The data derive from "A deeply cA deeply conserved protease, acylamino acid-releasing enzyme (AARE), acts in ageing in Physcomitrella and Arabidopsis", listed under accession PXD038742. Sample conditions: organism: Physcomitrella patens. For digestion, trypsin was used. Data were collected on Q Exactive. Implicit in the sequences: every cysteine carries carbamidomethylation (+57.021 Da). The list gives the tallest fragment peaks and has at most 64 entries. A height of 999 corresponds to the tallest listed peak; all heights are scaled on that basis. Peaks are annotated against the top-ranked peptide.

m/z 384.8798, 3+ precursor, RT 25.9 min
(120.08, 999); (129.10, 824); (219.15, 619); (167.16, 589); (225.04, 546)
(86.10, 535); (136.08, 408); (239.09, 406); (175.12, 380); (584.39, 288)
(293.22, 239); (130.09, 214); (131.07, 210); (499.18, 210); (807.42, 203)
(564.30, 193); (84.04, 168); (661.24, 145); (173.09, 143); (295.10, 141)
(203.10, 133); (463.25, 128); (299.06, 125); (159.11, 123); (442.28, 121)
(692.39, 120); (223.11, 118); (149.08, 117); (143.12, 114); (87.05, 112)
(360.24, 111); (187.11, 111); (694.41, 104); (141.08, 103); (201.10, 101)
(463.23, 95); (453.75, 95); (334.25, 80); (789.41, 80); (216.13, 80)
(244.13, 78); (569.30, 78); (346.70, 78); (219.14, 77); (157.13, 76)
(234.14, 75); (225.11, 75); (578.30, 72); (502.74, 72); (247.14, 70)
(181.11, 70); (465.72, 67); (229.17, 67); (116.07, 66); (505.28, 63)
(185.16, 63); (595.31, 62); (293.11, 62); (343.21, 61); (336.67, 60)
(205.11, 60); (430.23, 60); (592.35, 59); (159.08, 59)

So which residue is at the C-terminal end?
Lysine [K].

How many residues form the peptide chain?
11 residues long.

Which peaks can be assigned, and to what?
234.14  y_2 +SK
463.25  y_5 +TGA
564.30  y_6 +T
692.39  y_7 +K
346.70  y_7++
807.42  y_8 +D
453.75  y_9++ +V
247.14  b_2 +VF
129.10  y_1-H2O
130.09  y_1-NH3
216.13  y_2-H2O
173.09  y_4-NH3++
789.41  y_8-H2O
219.15  a_2
120.08  F immonium

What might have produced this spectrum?
VFVDKTTGASK (prob. 99%)

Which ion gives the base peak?
The signal at m/z 120.08 corresponds to F immonium, namely the immonium ion of phenylalanine.

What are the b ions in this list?
b2.